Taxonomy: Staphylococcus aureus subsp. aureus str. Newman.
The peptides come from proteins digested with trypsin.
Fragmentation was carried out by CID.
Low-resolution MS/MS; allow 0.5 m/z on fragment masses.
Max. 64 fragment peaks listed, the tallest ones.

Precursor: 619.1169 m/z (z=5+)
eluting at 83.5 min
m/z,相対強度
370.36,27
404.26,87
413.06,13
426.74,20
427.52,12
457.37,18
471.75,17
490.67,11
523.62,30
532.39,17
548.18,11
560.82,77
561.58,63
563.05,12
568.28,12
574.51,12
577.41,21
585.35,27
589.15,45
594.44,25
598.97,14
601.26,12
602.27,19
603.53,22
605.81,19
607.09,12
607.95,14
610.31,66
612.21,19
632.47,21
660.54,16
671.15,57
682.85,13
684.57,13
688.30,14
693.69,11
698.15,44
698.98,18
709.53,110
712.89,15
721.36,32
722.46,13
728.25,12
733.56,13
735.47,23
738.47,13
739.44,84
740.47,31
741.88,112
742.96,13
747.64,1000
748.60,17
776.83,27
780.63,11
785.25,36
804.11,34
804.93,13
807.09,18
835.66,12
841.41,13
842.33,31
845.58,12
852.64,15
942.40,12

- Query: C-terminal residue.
  Arginine (R)

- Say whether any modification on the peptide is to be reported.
  Yes. Modification list: a heavy SILAC label on R21 and a heavy SILAC label on R27.

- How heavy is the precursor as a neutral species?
  Subtract 1.00728 from the m/z and multiply the result by 5: 3090.548 Da.

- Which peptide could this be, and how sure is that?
  HIESTNGINDDDVIVTHDAVR[Label:13C(6)15N(4)]PFLTHR[Label:13C(6)15N(4)] (very high)

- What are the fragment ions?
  {"y19 3+": 747.64, "y18 3+": 709.53, "b7": 739.44, "b7-H2O": 721.36, "b7 iso1": 740.47, "b7 2+": 370.36, "y12 2+": 735.47, "b7-H2O iso1": 722.46}

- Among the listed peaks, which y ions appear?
  y12, y18 and y19.